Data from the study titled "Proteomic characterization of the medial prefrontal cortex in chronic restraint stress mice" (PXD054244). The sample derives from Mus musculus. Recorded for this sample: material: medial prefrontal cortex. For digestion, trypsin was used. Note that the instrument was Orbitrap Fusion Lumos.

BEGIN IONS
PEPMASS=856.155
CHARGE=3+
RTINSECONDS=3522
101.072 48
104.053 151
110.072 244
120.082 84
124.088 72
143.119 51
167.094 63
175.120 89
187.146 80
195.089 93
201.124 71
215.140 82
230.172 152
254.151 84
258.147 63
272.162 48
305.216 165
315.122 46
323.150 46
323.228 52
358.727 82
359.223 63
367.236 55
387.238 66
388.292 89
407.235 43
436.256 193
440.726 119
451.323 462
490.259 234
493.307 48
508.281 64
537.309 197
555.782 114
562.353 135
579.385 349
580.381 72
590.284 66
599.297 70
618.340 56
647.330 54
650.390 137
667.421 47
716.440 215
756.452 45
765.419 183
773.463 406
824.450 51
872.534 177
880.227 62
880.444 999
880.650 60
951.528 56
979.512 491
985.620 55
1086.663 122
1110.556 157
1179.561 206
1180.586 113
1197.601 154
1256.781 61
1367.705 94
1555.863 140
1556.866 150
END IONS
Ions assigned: 101.072 imm Q, 104.053 imm M, 110.072 imm H, 167.094 internal-GH-CO, 187.146 internal-TI-CO, 195.089 internal-GH, 201.124 internal-SL, 215.140 internal-TI, 254.151 internal-GIT-H2O, 258.147 internal-SLG, 272.162 internal-GIT, 305.216 whole tag, 323.150 internal-GHQ, 358.727 y3^2, 387.238 y4^2, 436.256 b1, 451.323 y1, 493.307 y6^2, 537.309 b2, 562.353 y2-NH3, 579.385 y2, 650.390 b3, 716.440 y3, 756.452 y4-NH3, 765.419 b4, 773.463 y4, 872.534 y5, 880.444 b5, 979.512 b6, 985.620 y6, 1086.663 y7, 1110.556 b7, 1179.561 b8-H2O, 1197.601 b8, 1256.781 y9, 1367.705 b10
Peptide: (tmtpro)-MTIDDVMSLGITLVGHQK(tmtpro)
Conf.: 0.90
Modified residues: a TMTpro tag on the N-terminus and a TMTpro tag on K18
Intensity explained: 73%
Protein match: Ephrin type-A receptor 7 (Epha7, Q61772)
Protein positions: 958-975
Precursor neutral mass: 2565.443 Da